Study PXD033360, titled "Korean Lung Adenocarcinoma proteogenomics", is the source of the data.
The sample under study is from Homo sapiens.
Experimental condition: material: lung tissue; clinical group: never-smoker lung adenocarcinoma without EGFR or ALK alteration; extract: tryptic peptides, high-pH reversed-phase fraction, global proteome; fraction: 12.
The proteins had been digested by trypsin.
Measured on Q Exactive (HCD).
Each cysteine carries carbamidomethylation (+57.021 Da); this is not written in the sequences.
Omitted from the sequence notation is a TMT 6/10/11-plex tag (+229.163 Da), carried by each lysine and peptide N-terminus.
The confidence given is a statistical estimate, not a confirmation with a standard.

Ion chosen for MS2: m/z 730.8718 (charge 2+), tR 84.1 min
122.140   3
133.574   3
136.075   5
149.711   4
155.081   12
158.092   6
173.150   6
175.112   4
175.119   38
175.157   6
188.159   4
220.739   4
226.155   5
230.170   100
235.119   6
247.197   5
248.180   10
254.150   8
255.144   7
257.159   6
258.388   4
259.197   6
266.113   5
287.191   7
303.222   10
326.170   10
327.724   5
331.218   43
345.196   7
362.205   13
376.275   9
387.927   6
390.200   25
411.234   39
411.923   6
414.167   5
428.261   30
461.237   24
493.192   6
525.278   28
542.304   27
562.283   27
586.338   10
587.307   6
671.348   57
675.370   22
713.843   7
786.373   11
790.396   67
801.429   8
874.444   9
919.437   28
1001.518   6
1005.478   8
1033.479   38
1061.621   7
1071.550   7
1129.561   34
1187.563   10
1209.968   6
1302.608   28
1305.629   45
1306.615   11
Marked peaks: 175.119 -> y1, 428.261 -> y4, 542.304 -> y5, 671.348 -> y6, 786.373 -> y7, 1071.550 -> y10, 390.200 -> b1, 461.237 -> b2, 562.283 -> b3, 675.370 -> b4, 790.396 -> b5, 919.437 -> b6, 1033.479 -> b7, 1187.563 -> b9, 158.092 -> y1-NH3, 257.159 -> y2-NH3, 411.234 -> y4-NH3, 525.278 -> y5-NH3, 362.205 -> a1, 155.081 -> internal PG, 254.150 -> internal PGV, 230.170 -> whole tag
Sequence: CATLDENPGVR (0.99)
Mods: only the fixed ones | Elemental formula: C57[13C]4H102N17[15N]O21S | Calculated mass: 1459.7292 Da | Precursor mass error: -0.1 ppm | Share of listed intensity explained: 62% | Backbone bonds with an ion: 9 of 10 | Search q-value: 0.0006 | Protein: Syntaxin-binding protein 3 (STXBP3, O00186) | Location: 185-195 | Residues the ladder does not order: P8-G9